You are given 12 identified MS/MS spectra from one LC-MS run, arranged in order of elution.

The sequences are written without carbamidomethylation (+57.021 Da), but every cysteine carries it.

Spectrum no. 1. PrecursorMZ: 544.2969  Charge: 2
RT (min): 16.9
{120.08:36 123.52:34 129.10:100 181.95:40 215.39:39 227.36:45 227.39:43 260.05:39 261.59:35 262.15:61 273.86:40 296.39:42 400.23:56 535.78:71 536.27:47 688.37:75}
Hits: {"KRDPISESR": "90%"}
Formula: C44H78N16O16; Mass error: +1.0 ppm; Bonds covered: 2 of 8; Organism: Homo sapiens
Ions assigned: 262.15 y2+; 688.37 y6+; 400.23 b3+; 535.78 p-NH3++

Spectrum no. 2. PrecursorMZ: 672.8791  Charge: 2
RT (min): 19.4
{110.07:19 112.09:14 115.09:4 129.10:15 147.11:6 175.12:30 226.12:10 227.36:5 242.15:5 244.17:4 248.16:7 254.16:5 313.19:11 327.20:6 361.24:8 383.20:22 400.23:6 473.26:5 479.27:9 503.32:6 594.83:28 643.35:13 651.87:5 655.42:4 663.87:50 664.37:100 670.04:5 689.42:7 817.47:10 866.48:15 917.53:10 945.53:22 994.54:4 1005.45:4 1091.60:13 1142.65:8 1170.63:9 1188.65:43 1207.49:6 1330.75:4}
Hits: {"RPPQPIQQPQR": "99%"}
Formula: C58H97N21O16; Mass error: +1.1 ppm; Bonds covered: 7 of 10; Organism: Homo sapiens
Ions assigned: 175.12 y1+; 400.23 y3+; 866.48 y7+; 994.54 y8+; 1091.60 y9+; 1188.65 y10+; 594.83 y10++; 254.16 b2+; 479.27 b4+; 817.47 b7+; 945.53 b8+; 473.26 b8++; 1170.63 b10+; 383.20 y3-NH3+; 917.53 a8+; 1142.65 a10+; 663.87 p-H2O++; 664.37 p-NH3++; 226.12 internal-PQ; 242.15 internal-IQ; 112.09 imm. R-NH3

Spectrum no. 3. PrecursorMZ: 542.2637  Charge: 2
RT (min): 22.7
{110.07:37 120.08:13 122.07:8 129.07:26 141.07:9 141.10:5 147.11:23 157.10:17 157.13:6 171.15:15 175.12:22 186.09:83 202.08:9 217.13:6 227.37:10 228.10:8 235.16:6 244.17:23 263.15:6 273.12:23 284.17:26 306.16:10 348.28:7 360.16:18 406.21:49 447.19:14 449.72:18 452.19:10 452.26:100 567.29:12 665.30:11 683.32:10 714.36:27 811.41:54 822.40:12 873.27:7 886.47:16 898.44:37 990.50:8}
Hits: {"GQSPFDPAHK": "99%"}
Formula: C48H70N14O15; Mass error: -1.5 ppm; Bonds covered: 7 of 9; Organism: Homo sapiens
Ions assigned: 147.11 y1+; 284.17 y2+; 452.26 y4+; 567.29 y5+; 714.36 y6+; 811.41 y7+; 406.21 y7++; 898.44 y8+; 449.72 y8++; 186.09 b2+; 273.12 b3+; 306.16 internal-PAH; 360.16 internal-PFD; 447.19 internal-SPFD; 665.30 internal-PFDPAH; 110.07 imm. H; 120.08 imm. F

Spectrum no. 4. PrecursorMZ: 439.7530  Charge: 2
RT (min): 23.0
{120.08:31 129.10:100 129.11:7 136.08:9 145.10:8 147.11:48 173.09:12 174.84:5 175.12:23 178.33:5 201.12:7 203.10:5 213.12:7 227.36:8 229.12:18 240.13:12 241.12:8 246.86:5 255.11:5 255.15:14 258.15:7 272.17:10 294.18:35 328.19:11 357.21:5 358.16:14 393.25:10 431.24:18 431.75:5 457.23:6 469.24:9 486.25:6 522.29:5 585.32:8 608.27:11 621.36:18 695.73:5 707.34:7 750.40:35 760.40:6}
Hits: {"KEVEVFK": "99%"}
Formula: C41H67N9O12; Mass error: +0.6 ppm; Bonds covered: 6 of 6; Organism: Homo sapiens
Ions assigned: 147.11 y1+; 294.18 y2+; 393.25 y3+; 522.29 y4+; 621.36 y5+; 750.40 y6+; 258.15 b2+; 357.21 b3+; 486.25 b4+; 585.32 b5+; 129.10 y1-H2O+; 240.13 b2-H2O+; 241.12 b2-NH3+; 469.24 b4-NH3+; 431.24 p-NH3++; 201.12 internal-EV-CO; 229.12 internal-EV; 358.16 internal-EVE; 457.23 internal-EVEV; 120.08 imm. F

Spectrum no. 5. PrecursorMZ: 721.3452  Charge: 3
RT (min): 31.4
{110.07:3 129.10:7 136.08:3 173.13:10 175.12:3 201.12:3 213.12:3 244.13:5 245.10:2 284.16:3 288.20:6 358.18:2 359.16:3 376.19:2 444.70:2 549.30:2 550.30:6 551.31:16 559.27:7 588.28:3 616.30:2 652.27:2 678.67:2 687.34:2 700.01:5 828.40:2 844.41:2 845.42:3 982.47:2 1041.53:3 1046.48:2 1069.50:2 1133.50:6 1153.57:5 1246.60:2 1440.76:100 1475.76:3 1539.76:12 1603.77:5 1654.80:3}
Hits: {"SLDKDPM[+15.9949]LLSGTHVM[+15.9949]EGSGR": "90%"}
Formula: C88H148N26O33S2; Mass error: -0.3 ppm; Bonds covered: 9 of 19; Organism: Homo sapiens
Ions assigned: 175.12 y1+; 376.19 y4+; 652.27 y6+; 444.70 y8++; 1046.48 y10+; 1133.50 y11+; 1246.60 y12+; 1603.77 y15+; 201.12 b2+; 559.27 b5+; 358.18 y4-H2O+; 588.28 y6-CH4SO+; 687.34 y7-CH4SO+; 982.47 y10-CH4SO+; 1069.50 y11-CH4SO+; 1539.76 y15-CH4SO+; 1654.80 y16-CH4SO+; 173.13 a2+; 700.01 p-CH4SO+++; 110.07 imm. H

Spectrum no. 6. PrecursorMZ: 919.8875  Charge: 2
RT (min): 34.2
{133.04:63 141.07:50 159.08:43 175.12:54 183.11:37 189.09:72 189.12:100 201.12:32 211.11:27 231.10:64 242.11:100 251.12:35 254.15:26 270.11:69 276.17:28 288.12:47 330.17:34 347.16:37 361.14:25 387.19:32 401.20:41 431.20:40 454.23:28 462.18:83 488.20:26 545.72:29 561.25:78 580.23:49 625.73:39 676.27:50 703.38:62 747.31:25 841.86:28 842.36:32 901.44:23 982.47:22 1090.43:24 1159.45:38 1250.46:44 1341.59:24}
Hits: {"TSASDVDADNNCLGTEVA": "99%"}
Formula: C71H115N21O34S; Mass error: -1.7 ppm; Bonds covered: 9 of 17; Organism: Homo sapiens
Ions assigned: 189.12 y2+; 189.09 b2+; 347.16 b4+; 462.18 b5+; 561.25 b6+; 676.27 b7+; 747.31 b8+; 1090.43 b11+; 1250.46 b12+; 401.20 y4-H2O+; 242.11 b3-H2O+; 270.11 internal-GTE-H2O; 288.12 internal-GTE; 330.17 internal-TEV; 361.14 internal-SASD; 387.19 internal-GTEV; 133.04 imm. C(cam)

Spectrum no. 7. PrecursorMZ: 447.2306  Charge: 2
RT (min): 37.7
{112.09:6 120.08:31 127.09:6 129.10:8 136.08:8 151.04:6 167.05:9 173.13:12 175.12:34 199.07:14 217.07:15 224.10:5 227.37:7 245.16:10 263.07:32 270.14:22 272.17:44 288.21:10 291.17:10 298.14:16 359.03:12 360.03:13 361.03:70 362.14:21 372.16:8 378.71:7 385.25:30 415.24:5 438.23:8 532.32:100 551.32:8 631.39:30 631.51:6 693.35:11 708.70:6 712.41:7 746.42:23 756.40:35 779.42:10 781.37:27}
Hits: {"M[+15.9949]DVFLPR": "99%"}
Formula: C40H64N10O11S; Mass error: -1.1 ppm; Bonds covered: 6 of 6; Organism: Homo sapiens
Ions assigned: 175.12 y1+; 272.17 y2+; 385.25 y3+; 532.32 y4+; 631.39 y5+; 746.42 y6+; 263.07 b2+; 362.14 b3+; 199.07 b2-CH4SO+; 298.14 b3-CH4SO+; 438.23 p-H2O++; 112.09 imm. R-NH3; 120.08 imm. F

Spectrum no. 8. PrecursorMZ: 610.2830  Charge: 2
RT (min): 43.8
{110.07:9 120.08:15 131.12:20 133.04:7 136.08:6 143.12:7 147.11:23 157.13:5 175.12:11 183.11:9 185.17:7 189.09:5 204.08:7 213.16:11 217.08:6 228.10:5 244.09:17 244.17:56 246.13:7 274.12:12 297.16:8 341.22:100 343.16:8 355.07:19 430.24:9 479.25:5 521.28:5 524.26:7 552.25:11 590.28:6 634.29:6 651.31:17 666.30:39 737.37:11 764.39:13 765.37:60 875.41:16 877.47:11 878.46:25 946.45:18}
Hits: {"LCAGLDCPWK": "90%"}
Formula: C53H82N14O15S2; Mass error: -0.9 ppm; Bonds covered: 5 of 9; Organism: Homo sapiens
Ions assigned: 147.11 y1+; 430.24 y3+; 590.28 y4+; 875.41 y7+; 946.45 y8+; 274.12 b2+; 246.13 a2+; 133.04 imm. C(cam)

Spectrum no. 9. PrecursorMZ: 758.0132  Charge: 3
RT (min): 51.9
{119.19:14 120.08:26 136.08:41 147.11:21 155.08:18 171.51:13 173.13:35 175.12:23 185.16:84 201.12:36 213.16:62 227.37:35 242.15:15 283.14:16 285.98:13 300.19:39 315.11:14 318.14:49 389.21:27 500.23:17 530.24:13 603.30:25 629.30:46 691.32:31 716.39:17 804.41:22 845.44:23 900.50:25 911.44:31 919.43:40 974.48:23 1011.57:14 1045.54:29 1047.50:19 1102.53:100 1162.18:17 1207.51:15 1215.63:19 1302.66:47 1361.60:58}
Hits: {"SGFHTVPGQPGCQDINECLR": "90%"}
Formula: C94H146N30O32S2; Mass error: +0.7 ppm; Bonds covered: 9 of 19; Organism: Homo sapiens
Ions assigned: 175.12 y1+; 691.32 y5+; 804.41 y6+; 919.43 y7+; 1047.50 y8+; 1207.51 y9+; 1361.60 y11+; 530.24 b5+; 629.30 b6+; 911.44 b9+; 283.14 internal-PGQ; 315.11 internal-PGC; 120.08 imm. F
Looks chimeric with: LVSIGAEEIVDGNAK [z=2] - 147.11 y1+; 213.16 b2+; 300.19 b3+; 389.21 y4+; 716.39 y7+; 845.44 y8+; 974.48 y9+; 1215.63 y12+; 1302.66 y13+

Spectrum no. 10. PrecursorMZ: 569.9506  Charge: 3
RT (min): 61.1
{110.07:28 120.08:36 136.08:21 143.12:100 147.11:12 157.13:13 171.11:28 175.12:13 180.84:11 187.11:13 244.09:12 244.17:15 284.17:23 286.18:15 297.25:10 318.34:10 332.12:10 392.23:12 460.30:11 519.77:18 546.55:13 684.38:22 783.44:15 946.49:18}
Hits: {"GISGQDGFYVSEAIHK": "90%"}
Formula: C76H114N20O25; Mass error: +2.1 ppm; Bonds covered: 6 of 15; Organism: Homo sapiens
Ions assigned: 147.11 y1+; 284.17 y2+; 684.38 y6+; 783.44 y7+; 392.23 y7++; 946.49 y8+; 171.11 b2+; 143.12 a2+; 187.11 internal-VS; 110.07 imm. H; 120.08 imm. F; 136.08 imm. Y

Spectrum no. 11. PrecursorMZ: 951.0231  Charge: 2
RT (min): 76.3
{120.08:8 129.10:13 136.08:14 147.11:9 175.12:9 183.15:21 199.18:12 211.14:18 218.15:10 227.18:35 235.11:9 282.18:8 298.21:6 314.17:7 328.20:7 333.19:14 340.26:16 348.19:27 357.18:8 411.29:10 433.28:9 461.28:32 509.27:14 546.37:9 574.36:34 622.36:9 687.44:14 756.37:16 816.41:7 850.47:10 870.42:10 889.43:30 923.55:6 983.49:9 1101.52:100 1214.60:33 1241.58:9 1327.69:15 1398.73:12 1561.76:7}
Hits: {"LLIYAILPDGEVVGDSAR": "99%"}
Formula: C86H141N21O27; Mass error: +0.6 ppm; Bonds covered: 9 of 17; Organism: Bos taurus
Ions assigned: 175.12 y1+; 333.19 y3+; 889.43 y9+; 1101.52 y11+; 1214.60 y12+; 1327.69 y13+; 1398.73 y14+; 227.18 b2+; 340.26 b3+; 574.36 b5+; 687.44 b6+; 199.18 a2+; 546.37 a5+; 183.15 internal-LP-CO; 211.14 internal-LP; 235.11 internal-YA; 298.21 internal-AIL; 348.19 internal-IYA; 461.28 internal-LIYA; 136.08 imm. Y
Looks chimeric with: NPNAM[+15.9949]LVNLEEPLASTYQDILYQAK [z=3] - 147.11 y1+; 218.15 y2+; 509.27 y4+; 756.37 b7+; 983.49 b9+; 1241.58 b11+

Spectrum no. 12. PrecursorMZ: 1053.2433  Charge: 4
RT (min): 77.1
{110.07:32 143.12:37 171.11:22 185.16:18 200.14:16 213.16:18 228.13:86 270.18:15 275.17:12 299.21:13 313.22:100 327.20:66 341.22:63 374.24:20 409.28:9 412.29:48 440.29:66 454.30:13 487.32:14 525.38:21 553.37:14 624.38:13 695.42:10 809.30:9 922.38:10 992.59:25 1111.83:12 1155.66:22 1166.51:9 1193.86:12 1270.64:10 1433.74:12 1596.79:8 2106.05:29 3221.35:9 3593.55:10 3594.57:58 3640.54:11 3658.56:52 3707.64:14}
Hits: {"LGGIVLPNDGQCHLENNM[+15.9949]YTM[+15.9949]SHYYDYPSIAHLVQK": "90%"}
Formula: C185H277N49O58S3; Mass error: +1.1 ppm; Bonds covered: 14 of 35; Organism: Homo sapiens
Ions assigned: 275.17 y2+; 374.24 y3+; 487.32 y4+; 624.38 y5+; 695.42 y6+; 992.59 y9+; 1155.66 y10+; 1433.74 y12+; 1596.79 y13+; 171.11 b2+; 228.13 b3+; 341.22 b4+; 440.29 b5+; 553.37 b6+; 3640.54 y30-NH3+; 143.12 a2+; 200.14 a3+; 313.22 a4+; 412.29 a5+; 525.38 a6+; 185.16 internal-IV-CO; 213.16 internal-IV; 270.18 internal-GIV; 327.20 internal-GGIV; 110.07 imm. H

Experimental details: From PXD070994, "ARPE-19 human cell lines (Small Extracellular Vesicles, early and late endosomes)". The sample is from Homo sapiens. Recorded for this sample: strain: ARPE-19; material: small extracellular vesicles. Cleavage enzyme: trypsin. Acquired on Q Exactive HF.